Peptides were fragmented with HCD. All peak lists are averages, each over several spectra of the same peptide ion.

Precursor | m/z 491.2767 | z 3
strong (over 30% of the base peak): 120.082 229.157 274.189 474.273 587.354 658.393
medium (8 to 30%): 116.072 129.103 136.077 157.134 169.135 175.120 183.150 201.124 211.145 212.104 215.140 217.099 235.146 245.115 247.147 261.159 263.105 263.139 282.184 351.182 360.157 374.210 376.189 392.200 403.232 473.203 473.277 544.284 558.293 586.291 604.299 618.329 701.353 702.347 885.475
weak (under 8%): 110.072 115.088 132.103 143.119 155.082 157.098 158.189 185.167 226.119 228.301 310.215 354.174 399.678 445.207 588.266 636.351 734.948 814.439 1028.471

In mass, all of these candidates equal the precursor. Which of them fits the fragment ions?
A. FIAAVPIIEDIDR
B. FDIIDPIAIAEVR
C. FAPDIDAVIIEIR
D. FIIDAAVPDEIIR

B - FDIIDPIAIAEVR. Matched b and y ions: 3 for A, 12 for B, 2 for C and 2 for D.

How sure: 0.99
Fragment annotation: immonium F at 120.082 | y1 at 175.120 | internal PI-CO at 183.150 | internal PI at 211.145 | b2 at 263.105 | y2 at 274.189 | internal PIA at 282.184 | b3 at 376.189 | y3 at 403.232 | y4 at 474.273 | b5-H2O at 586.291 | y5 at 587.354 | b5 at 604.299 | y6 at 658.393 | b6 at 701.353 | b6 isotope at 702.347 | b7 at 814.439 | b8 at 885.475